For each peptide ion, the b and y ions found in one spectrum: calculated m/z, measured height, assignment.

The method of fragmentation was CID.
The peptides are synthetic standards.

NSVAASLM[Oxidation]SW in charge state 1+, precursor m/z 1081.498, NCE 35
372.188 3 b4
439.165 24 y3
443.225 4 b5
530.257 8 b6
552.249 24 y4
639.281 64 y5
643.341 24 b7
710.318 58 y6
781.355 100 y7
790.376 51 b8
877.408 83 b9
880.423 38 y8
967.455 13 y9

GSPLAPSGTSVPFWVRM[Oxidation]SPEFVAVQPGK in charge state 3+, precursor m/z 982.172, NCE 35
426.235 8 b5
954.489 3 b11
996.014 5 y17^2
1045.548 2 y18^2
1168.099 4 y21^2
1211.615 2 y22^2
1260.141 100 y23^2
1295.660 8 y24^2
1322.665 1 b25^2

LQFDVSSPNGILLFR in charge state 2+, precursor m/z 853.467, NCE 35
242.150 3 b2
322.187 12 y2
389.218 5 b3
435.271 15 y3
504.245 8 b4
548.355 33 y4
603.314 23 b5
661.440 4 y5
690.346 12 b6
718.461 14 y6
732.896 15 y13^2
777.378 19 b7
796.925 2 y14^2
832.504 3 y7
929.557 86 y8
988.473 3 b9
1016.589 51 y9
1045.495 2 b10
1103.621 100 y10
1158.579 15 b11
1202.689 14 y11
1271.663 10 b12
1317.716 14 y12
1384.747 10 b13
1464.785 24 y13
1531.816 4 b14

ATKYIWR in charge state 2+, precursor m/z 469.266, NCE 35
173.092 3 b2
175.119 4 y1
301.187 5 b3
361.198 13 y2
383.224 72 y5^2
433.748 24 y6^2
464.250 7 b4
474.282 20 y3
577.334 4 b5
637.346 100 y4
763.414 3 b6
765.441 20 y5

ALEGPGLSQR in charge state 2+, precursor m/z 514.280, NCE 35
175.119 21 y1
185.128 32 b2
303.178 11 y2
314.171 13 b3
329.188 17 y6^2
357.698 9 y7^2
371.193 14 b4
390.210 69 y3
422.220 78 y8^2
468.245 7 b5
478.762 26 y9^2
503.294 13 y4
525.267 4 b6
560.315 10 y5
638.351 23 b7
657.368 71 y6
714.389 100 y7
725.383 4 b8
843.432 55 y8
853.441 6 b9

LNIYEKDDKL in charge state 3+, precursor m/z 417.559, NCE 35
228.134 17 b2
260.197 2 y2
309.676 3 y5^2
341.218 2 b3
374.198 4 y6^2
375.224 7 y3
438.727 1 b7^2
455.729 29 y7^2
490.251 3 y4
504.282 3 b4
512.271 100 y8^2
569.293 82 y9^2
618.346 1 y5
747.388 2 y6
910.452 2 y7

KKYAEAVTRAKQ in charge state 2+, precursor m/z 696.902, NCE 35
257.197 5 b2
420.261 1 b3
491.298 5 b4
502.310 3 y4
524.301 3 b9^2
559.819 12 b10^2
568.807 8 y10^2
603.357 10 y5
620.340 11 b5
623.867 100 b11^2
632.854 48 y11^2
702.426 7 y6
773.463 16 y7
790.446 5 b7
891.493 6 b8
902.505 8 y8
973.543 20 y9
1047.595 6 b9
1118.632 5 b10
1136.606 21 y10
1246.727 1 b11
1264.701 3 y11

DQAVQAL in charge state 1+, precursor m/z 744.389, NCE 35
244.093 7 b2
315.130 20 b3
331.198 24 y3
414.198 31 b4
430.266 10 y4
501.303 5 y5
542.257 37 b5
613.294 100 b6
629.362 1 y6

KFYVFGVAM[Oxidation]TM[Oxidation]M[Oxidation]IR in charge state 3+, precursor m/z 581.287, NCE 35
175.119 6 y1
276.171 5 b2
288.203 9 y2
291.641 2 y4^2
342.164 18 y5^2
343.189 6 b5^2
371.700 6 b6^2
415.682 40 y6^2
421.234 22 b7^2
435.238 23 y3
439.234 6 b3
451.201 98 y7^2
456.753 29 b8^2
500.735 9 y8^2
529.246 31 y9^2
530.270 20 b9^2
538.302 35 b4
602.780 35 y10^2
652.314 11 y11^2
654.312 9 b11^2
683.321 62 y5
685.371 32 b5
727.829 9 b12^2
733.846 8 y12^2
742.392 42 b6
784.372 37 b13^2
807.380 18 y13^2
830.357 34 y6
841.461 100 b7
901.394 34 y7
912.498 38 b8
1059.533 6 b9

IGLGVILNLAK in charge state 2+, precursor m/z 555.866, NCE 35
171.113 3 b2
218.150 6 y2
284.197 6 b3
331.234 7 y3
341.218 8 b4
385.760 3 y7^2
440.287 40 b5
445.277 25 y4
470.813 20 y9^2
499.324 6 y10^2
666.455 12 b7
671.445 100 y6
770.513 18 y7
780.498 2 b8
827.535 46 y8
893.582 5 b9
940.619 8 y9
964.619 11 b10
997.640 10 y10

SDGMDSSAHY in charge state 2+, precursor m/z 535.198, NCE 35
182.081 6 y1
203.066 17 b2
260.088 20 b3
319.140 6 y2
390.177 8 y3
391.128 13 b4
405.658 1 y7^2
434.169 5 y8^2
444.661 10 b9^2
477.209 19 y4
491.682 4 y9^2
506.155 15 b5
564.241 37 y5
593.187 4 b6
679.268 100 y6
680.219 26 b7
751.256 1 b8
810.309 9 y7
867.330 50 y8
888.315 6 b9
982.357 1 y9